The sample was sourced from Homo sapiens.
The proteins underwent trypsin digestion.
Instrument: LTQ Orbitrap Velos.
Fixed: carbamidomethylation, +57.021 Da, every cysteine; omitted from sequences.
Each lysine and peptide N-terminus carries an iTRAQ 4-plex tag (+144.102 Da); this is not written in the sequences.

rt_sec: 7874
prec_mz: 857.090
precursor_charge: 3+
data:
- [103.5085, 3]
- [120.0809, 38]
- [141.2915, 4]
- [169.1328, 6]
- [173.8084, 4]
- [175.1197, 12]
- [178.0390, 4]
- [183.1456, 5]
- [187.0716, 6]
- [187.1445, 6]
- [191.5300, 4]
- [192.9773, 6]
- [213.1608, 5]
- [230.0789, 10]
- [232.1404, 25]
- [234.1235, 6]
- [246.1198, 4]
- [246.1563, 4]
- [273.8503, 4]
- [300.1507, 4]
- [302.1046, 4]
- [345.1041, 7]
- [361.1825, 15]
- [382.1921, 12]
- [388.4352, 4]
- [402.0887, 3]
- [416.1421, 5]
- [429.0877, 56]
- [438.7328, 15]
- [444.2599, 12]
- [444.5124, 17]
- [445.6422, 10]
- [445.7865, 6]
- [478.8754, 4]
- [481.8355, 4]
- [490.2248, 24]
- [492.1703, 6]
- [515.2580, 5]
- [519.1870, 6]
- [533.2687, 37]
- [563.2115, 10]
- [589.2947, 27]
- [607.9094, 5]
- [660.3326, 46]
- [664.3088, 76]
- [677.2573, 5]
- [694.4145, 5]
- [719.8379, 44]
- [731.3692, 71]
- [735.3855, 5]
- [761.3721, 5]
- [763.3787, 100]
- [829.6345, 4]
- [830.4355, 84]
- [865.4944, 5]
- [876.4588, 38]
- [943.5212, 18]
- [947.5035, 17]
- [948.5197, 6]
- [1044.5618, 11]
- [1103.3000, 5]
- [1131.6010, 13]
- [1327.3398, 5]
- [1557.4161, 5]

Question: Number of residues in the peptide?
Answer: 23 residues in total.

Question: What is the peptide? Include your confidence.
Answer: TASEMVLADDNFSTIVAAVEEGR
How sure: 0.99
Other candidates: none close

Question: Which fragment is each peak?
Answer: Imm-F (120.0809) | y1 (175.1197) | internal AD (187.0716) | internal VL (213.1608) | internal DN (230.0789) | y2 (232.1404) | b1 (246.1563) | internal DDN (345.1041) | y3 (361.1825) | internal ADDN (416.1421) | y4 (490.2248) | internal DDNF (492.1703) | b4-H2O (515.2580) | b4 (533.2687) | y5 (589.2947) | y6 (660.3326) | b5 (664.3088) | y7 (731.3692) | a6 (735.3855) | b6 (763.3787) | y8 (830.4355) | b7 (876.4588) | y9 (943.5212) | b8 (947.5035) | y10 (1044.5618) | y11 (1131.6010)